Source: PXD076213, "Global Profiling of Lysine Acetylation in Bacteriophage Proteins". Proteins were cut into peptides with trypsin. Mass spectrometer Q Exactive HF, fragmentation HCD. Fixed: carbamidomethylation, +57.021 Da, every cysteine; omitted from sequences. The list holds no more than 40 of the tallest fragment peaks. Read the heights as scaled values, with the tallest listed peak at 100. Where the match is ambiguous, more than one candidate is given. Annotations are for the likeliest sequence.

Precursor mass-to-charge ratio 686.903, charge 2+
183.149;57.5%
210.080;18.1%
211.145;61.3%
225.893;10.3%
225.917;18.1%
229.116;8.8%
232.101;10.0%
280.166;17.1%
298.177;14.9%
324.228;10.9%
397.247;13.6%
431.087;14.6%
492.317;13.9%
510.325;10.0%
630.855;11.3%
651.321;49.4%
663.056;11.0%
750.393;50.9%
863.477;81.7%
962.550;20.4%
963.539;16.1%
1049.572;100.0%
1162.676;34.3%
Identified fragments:
- y5, 651.32
- y6 +V, 750.39
- y7 +L, 863.48
- y8 +V, 962.55
- y9 +S, 1049.57
- y10 +I, 1162.68
- b2 +LP, 211.15
- b3 +I, 324.23
- b5 +SV, 510.33
- b5-H2O, 492.32
- a2, 183.15
- int PIS-H2O, 280.17
- int PIS, 298.18
- int PISV, 397.25
Peptide matches: {"LPISVLVTNFNR": 0.99}
Molecular formula: C63H105N17O17; Calculated monoisotopic mass: 1371.7874 Da; Intensity explained: 82%; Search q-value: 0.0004; Observed mass: 1371.791 Da; Order not fixed by the main ion series: L1-P2, T8-R12